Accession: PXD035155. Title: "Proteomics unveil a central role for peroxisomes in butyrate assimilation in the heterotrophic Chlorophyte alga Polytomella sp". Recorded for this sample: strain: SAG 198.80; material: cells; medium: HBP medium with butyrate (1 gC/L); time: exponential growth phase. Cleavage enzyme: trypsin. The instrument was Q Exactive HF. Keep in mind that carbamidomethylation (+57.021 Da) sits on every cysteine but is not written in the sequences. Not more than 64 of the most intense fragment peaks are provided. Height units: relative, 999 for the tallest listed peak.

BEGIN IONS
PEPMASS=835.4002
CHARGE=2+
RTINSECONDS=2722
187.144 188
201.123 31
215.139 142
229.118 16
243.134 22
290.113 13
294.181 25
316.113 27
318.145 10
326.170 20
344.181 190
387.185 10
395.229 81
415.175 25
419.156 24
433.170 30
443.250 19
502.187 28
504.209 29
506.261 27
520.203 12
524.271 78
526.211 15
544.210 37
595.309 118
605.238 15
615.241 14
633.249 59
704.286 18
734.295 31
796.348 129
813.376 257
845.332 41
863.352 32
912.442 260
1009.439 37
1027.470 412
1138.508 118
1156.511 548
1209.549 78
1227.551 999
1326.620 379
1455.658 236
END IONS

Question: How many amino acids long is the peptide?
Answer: It contains 14 residues.

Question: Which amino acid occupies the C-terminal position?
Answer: Lysine, K.

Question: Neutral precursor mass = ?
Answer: Multiplying (m/z − 1.00728) by 2 gives a neutral mass of 1668.786 Da.

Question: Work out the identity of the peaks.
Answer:
294.181: y2
395.229: y3
524.271: y4
595.309: y5
813.376: y6
912.442: y7
1027.470: y8
1156.511: y9
1227.551: y10
1326.620: y11
1455.658: y12
215.139: b2
344.181: b3
443.250: b4
506.261: y4-H2O
796.348: y6-NH3
1138.508: y9-H2O
1209.549: y10-H2O
326.170: b3-H2O
187.144: a2
201.123: EV-CO internal
229.118: EV internal
243.134: LE internal
290.113: W[Dioxidation]A internal
316.113: AED internal
318.145: VW[Dioxidation] internal
419.156: W[Dioxidation]AE internal
433.170: DVW[Dioxidation] internal
504.209: DVW[Dioxidation]A internal
520.203: W[Dioxidation]AET internal

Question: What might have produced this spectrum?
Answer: TLEVAEDVW[Dioxidation]AETFK
P(correct): 0.90

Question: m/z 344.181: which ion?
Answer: What appears at m/z 344.181 is b3, namely the first 3 residues (TLE), charge 1+.

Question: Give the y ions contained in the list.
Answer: y2, y3, y4, y5, y6, y7, y8, y9, y10, y11 and y12.